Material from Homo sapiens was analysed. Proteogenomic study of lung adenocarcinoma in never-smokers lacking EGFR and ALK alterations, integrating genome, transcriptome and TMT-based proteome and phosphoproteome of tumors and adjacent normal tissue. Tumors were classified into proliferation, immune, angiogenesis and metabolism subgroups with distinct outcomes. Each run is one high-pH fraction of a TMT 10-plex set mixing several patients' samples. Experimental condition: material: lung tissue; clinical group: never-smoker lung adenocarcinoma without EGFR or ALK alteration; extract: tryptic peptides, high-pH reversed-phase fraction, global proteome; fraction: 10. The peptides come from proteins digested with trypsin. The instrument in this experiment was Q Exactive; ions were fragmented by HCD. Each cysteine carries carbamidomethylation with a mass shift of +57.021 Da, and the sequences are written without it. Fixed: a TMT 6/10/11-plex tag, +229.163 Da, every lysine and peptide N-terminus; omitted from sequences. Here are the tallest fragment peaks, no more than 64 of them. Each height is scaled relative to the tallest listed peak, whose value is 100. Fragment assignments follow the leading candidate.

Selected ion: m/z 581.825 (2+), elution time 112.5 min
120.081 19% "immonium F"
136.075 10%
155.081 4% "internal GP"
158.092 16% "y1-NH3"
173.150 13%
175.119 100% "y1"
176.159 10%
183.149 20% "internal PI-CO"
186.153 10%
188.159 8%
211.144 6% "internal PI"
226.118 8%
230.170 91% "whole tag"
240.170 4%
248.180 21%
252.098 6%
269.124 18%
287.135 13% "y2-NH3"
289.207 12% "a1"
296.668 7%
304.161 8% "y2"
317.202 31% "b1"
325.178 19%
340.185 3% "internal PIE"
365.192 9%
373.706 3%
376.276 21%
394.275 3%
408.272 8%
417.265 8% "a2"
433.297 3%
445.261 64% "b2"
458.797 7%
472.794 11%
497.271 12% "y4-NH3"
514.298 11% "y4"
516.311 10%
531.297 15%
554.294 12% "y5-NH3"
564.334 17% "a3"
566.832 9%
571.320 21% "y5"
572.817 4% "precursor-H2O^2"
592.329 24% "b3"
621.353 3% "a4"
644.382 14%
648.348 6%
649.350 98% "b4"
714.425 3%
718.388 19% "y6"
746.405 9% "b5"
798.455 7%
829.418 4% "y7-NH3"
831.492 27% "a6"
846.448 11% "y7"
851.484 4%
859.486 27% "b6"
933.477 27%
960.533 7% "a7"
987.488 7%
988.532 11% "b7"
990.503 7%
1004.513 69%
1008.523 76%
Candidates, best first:
1) SQFGPIER - secure
Modified residues: only the fixed ones
Backbone bonds with an ion: 7 of 7
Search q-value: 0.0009
Source protein: Splicing factor, proline- and glutamine-rich (SFPQ, P23246)
Species: Homo sapiens
Cleavage: one end was not made by the enzyme